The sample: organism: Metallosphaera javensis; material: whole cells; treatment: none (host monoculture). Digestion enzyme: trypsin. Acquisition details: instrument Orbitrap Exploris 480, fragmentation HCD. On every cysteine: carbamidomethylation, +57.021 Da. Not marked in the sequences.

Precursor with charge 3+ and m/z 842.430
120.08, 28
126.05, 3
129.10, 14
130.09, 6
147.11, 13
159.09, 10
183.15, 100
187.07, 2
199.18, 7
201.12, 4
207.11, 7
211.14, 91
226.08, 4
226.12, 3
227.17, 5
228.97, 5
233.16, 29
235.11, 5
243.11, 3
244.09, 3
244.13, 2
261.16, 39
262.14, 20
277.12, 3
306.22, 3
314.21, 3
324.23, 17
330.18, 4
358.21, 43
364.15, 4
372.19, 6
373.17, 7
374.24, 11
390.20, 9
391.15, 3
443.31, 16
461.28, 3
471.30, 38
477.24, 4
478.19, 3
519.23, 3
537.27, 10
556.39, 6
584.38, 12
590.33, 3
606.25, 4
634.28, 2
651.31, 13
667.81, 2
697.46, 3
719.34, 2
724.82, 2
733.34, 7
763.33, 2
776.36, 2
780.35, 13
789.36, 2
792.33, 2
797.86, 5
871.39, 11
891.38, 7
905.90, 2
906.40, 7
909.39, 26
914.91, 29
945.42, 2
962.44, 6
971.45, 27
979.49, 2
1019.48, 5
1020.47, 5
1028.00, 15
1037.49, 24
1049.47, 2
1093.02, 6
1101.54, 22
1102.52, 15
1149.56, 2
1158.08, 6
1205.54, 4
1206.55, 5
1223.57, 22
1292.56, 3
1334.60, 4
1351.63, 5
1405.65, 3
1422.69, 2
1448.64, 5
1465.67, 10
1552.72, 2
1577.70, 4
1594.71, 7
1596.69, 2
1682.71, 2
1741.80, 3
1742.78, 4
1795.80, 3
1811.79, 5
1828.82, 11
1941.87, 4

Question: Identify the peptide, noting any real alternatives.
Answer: LPIFIISFENQWKEENFQDK [0.99]

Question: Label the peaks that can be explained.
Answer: y1 = 147.11; y2 = 262.14; y3 = 390.20; y4 = 537.27; y5 = 651.31; y6 = 780.35; y7 = 909.39; y8 = 1037.49; y9 = 1223.57; y10 = 1351.63; y11 = 1465.67; y11^2 = 733.34; y12 = 1594.71; y12^2 = 797.86; y13 = 1741.80; y13^2 = 871.39; y14 = 1828.82; y14^2 = 914.91; y15 = 1941.87; y15^2 = 971.45; y16^2 = 1028.00; y17^2 = 1101.54; y18^2 = 1158.08; b2 = 211.14; b3 = 324.23; b4 = 471.30; b5 = 584.38; b6 = 697.46; y1-H2O = 129.10; y1-NH3 = 130.09; y2-H2O = 244.13; y3-H2O = 372.19; y3-NH3 = 373.17; y5-NH3 = 634.28; y6-NH3 = 763.33; y7-H2O = 891.38; y8-H2O = 1019.48; y8-NH3 = 1020.47; y9-H2O = 1205.54; y9-NH3 = 1206.55; y10-NH3 = 1334.60; y10-NH3^2 = 667.81; y11-NH3 = 1448.64; y11-NH3^2 = 724.82; y12-NH3 = 1577.70; y12-NH3^2 = 789.36; y14-NH3 = 1811.79; y14-H2O^2 = 905.90; y14-NH3^2 = 906.40; y15-H2O^2 = 962.44; y17-NH3^2 = 1093.02; y18-NH3^2 = 1149.56; b3-H2O = 306.22; a2 = 183.15; a5 = 556.39; int II-CO = 199.18; int IS = 201.12; int SF-CO = 207.11; int EN-H2O = 226.08; int II = 227.17; int IF-CO = 233.16; int SF = 235.11; int NQ = 243.11; int EN = 244.09; int IF = 261.16; int FE = 277.12; int IIS = 314.21; int PIF = 358.21; int SFE = 364.15; int IFI = 374.24; int FIIS = 461.28; imm F = 120.08; imm W = 159.09

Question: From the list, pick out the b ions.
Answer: b2, b3, b4, b5 and b6.

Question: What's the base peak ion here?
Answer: m/z 183.15 is due to a2, that is, the first 2 residues (LP), charge 1+, minus CO.

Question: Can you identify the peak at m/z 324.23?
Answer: The peak at m/z 324.23 is b3: the first 3 residues (LPI), charge 1+.

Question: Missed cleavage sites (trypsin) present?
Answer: 1; cleavage was missed after K13.